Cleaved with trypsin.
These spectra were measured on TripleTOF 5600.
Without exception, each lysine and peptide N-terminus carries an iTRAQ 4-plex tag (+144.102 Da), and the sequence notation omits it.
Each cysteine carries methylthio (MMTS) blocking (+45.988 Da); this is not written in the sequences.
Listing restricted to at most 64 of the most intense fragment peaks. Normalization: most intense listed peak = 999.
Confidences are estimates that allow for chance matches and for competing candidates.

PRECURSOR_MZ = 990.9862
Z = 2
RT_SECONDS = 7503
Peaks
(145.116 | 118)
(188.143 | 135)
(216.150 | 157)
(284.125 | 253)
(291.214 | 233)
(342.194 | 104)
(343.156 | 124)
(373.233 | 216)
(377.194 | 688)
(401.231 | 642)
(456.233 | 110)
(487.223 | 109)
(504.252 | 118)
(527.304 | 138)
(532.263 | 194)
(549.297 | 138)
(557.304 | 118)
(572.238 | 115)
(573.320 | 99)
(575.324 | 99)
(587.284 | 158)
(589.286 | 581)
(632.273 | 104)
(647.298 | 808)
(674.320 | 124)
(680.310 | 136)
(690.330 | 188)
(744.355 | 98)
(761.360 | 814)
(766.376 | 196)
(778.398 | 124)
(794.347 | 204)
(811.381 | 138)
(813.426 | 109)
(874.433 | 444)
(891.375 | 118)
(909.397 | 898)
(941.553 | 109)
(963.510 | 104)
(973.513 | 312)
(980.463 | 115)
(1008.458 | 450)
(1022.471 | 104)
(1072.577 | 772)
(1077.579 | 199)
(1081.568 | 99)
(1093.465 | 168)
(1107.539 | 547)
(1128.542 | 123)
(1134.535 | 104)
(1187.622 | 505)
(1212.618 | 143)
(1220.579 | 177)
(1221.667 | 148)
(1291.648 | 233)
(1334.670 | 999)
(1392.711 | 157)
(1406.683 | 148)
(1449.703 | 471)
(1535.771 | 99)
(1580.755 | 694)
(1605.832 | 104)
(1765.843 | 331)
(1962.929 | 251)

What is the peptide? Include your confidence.
AGQMDFDVVIATPDAMR (confidence 99%)

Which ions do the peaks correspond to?
216.150 = b1, 284.125 = internal-PDA, 373.233 = a3, 377.194 = y3, 401.231 = b3, 532.263 = b4, 589.286 = y5, 647.298 = b5, 690.330 = y6, 761.360 = y7, 794.347 = b6, 874.433 = y8, 891.375 = b7-H2O, 909.397 = b7, 973.513 = y9, 980.463 = a8, 1008.458 = b8, 1072.577 = y10, 1107.539 = b9, 1187.622 = y11, 1291.648 = b11, 1334.670 = y12, 1392.711 = b12, 1449.703 = y13, 1580.755 = y14, 1765.843 = y16

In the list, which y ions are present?
y3, y5, y6, y7, y8, y9, y10, y11, y12, y13, y14 and y16.